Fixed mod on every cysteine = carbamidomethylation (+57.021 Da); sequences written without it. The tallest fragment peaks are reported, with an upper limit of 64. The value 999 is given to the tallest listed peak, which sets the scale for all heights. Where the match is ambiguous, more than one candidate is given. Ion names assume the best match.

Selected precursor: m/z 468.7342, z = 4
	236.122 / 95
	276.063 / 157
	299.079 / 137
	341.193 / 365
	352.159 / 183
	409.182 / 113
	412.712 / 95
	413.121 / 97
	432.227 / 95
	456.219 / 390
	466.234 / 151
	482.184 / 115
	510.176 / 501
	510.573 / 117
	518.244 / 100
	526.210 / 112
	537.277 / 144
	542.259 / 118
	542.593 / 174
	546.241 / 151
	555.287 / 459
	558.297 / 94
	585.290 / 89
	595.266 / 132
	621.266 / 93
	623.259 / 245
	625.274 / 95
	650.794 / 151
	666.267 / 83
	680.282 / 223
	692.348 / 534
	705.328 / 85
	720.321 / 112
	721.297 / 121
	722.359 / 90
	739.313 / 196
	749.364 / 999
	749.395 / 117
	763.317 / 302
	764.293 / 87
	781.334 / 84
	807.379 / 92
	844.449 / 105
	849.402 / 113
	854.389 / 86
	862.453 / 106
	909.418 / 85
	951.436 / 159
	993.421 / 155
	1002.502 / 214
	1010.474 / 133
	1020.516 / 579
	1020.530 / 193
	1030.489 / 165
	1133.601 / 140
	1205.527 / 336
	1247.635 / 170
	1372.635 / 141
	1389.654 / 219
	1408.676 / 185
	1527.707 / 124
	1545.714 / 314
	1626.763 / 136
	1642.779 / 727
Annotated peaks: 341.193 y3 +HGK, 456.219 y4 +D, 555.287 y5 +V, 692.348 y6 +H, 749.364 y7 +G, 862.453 y8 +I, 1020.516 y10 +GT, 1133.601 y11 +I, 1408.676 y13 +CN(deam), 1545.714 y14 +H, 1642.779 y15 +P, 739.313 b6, 909.418 b8 +IG, 1010.474 b9 +T, 537.277 y5-18, 844.449 y8-18, 1002.502 y10-18, 558.297 y11-18^2, 1527.707 y14-18, 721.297 b6-18, 854.389 b16-18^2, 276.063 CN(deam) internal, 352.159 HVD internal, 409.182 GHVD internal, 413.121 HCN(deam) internal, 510.176 PHCN(deam) internal, 526.210 HCN(deam)I internal, 623.259 PHCN(deam)I internal, 680.282 PHCN(deam)IG internal
Assignment: TKPHCN(deam)IGTIGHVDHGK (45%)

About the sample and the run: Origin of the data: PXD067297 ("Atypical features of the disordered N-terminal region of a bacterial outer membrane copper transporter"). The specimen is from Caulobacter vibrioides NA1000. Recorded for this sample: strain: NA1000; medium: PYE. Digestion enzyme: trypsin. Spectra from timsTOF Pro.